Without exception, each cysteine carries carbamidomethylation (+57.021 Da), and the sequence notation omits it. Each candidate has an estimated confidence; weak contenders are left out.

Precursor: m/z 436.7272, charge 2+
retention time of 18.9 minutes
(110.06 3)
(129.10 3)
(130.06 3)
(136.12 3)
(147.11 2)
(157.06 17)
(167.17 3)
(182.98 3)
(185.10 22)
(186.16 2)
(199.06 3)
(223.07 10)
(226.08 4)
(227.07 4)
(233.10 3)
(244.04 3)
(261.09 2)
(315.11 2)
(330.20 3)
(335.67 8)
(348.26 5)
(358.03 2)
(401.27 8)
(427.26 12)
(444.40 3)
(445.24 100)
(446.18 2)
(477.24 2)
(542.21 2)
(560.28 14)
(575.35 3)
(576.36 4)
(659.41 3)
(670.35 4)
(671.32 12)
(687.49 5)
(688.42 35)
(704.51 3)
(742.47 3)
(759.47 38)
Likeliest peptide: LAQDPYR(+10)
Probability: 0.99
Mods: a heavy SILAC label on R7; Chemical formula: C32[13C]6H59N7[15N]4O12; Monoisotopic mass: 871.4427 Da; Error: -3.3 ppm; Cleavages seen: 5 of 6; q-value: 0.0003; Source protein: Protein SON (SON, P18583); Observed mass: 871.440 Da; Residues the ladder does not order: Y6-R7
Fragment annotation:
136.12: imm(Y)
157.06: a2
185.10: y1 or b2
330.20: y2-H2O
348.26: y2
427.26: y3-H2O
445.24: y3
446.18: y3 isotope
542.21: y4-H2O
560.28: y4
671.32: b6-NH3 or y5-NH3
688.42: y5
742.47: y6-NH3
759.47: y6

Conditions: The sample was taken from Homo sapiens. Recorded for this sample: strain: HEK293 Flp-In T-REx; material: whole cell lysate; medium: SILAC DMEM high glucose with 10% dialyzed FBS; time: 72 h after siRNA transfection; silac mix: TRABD siRNA versus non-targeting siRNA. Digest: trypsin. Precursors were fragmented using HCD; instrument: Orbitrap Ascend. Fragment masses are of low resolution, good to about 0.5 m/z.